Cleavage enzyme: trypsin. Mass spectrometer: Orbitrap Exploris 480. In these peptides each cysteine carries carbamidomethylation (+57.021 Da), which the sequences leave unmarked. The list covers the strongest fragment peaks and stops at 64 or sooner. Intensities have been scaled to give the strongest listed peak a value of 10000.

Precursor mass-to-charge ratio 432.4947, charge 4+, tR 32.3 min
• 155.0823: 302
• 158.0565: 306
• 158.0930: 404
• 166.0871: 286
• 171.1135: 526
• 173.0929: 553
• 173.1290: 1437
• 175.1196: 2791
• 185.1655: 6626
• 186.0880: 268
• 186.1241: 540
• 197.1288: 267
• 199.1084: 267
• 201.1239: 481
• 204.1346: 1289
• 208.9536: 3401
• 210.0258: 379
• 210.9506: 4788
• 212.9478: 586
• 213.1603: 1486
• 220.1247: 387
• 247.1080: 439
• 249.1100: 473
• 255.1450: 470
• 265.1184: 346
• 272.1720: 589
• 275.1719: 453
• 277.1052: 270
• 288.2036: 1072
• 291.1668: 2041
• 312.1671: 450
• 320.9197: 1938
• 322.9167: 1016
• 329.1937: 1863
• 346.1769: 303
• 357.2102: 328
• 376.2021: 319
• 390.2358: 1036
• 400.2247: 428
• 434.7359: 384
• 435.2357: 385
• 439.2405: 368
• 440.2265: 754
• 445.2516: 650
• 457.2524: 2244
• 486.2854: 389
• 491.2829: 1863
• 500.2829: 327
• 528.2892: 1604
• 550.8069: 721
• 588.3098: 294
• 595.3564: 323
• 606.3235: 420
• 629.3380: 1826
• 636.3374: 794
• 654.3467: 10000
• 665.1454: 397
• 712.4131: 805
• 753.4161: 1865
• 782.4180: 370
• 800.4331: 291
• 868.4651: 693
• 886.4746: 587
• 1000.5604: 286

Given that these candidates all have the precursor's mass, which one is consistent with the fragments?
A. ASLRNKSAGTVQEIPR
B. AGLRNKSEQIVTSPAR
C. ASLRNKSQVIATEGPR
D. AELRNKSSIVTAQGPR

Option D, AELRNKSSIVTAQGPR. Ion matches (b and y): 2 for A, 2 for B, 4 for C and 10 for D.

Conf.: 99%
Interpreted peaks: y1-NH3 (158.0930), a2 (173.0929), y1 (175.1196), y2-NH3 (255.1450), y2 (272.1720), y3-NH3 (312.1671), y3 (329.1937), b7++ (400.2247), b8-H2O++ (434.7359), b8-H2O++ 13C (435.2357), y4-H2O (439.2405), y4-NH3 (440.2265), y4 (457.2524), b9-H2O++ (491.2829), b9++ (500.2829), y5 (528.2892), y6 (629.3380), b6 (712.4131), b7-NH3 (782.4180), b8-H2O (868.4651), b8 (886.4746)